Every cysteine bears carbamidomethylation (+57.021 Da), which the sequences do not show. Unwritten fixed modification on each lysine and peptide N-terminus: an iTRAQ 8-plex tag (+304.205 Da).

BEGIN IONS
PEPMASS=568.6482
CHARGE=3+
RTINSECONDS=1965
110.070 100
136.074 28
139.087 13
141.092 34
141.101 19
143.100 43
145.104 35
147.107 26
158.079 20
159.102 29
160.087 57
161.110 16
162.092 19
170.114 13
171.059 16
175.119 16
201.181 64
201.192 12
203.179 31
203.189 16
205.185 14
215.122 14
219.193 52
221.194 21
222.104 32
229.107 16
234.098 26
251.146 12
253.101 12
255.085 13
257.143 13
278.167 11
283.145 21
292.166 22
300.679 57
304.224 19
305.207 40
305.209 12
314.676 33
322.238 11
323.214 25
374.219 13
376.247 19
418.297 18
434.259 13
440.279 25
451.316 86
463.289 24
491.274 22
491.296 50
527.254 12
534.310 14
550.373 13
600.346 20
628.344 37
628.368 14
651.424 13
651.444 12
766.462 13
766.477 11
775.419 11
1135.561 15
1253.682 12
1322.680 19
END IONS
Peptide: WHFYDTVK, high, 99%
PTMs: only the fixed ones
Chemical formula: C68[13C]14H118N18[15N]2O19
Precursor mass error: -3.8 ppm
From protein: Succinate dehydrogenase [ubiquinone] flavoprotein subunit, mitochondrial (Sdha, Q8K2B3)
Protein's organism: Mus musculus
Stretches of unproven order: T6-V7
Fragment assignments: Imm-H 110.070; y1 451.316; b1 491.296; b2 628.344; b2^2+ 314.676; Imm-Y 136.074; a1 463.289; a2 600.346; y4 766.462; y3 651.444; b5^2+ 527.254; b3 775.419

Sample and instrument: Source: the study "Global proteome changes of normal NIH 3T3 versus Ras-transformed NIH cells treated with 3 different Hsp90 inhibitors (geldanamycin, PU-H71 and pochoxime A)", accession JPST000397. Taxonomy: Mus musculus. Digest: trypsin. For these measurements the instrument was TripleTOF 5600.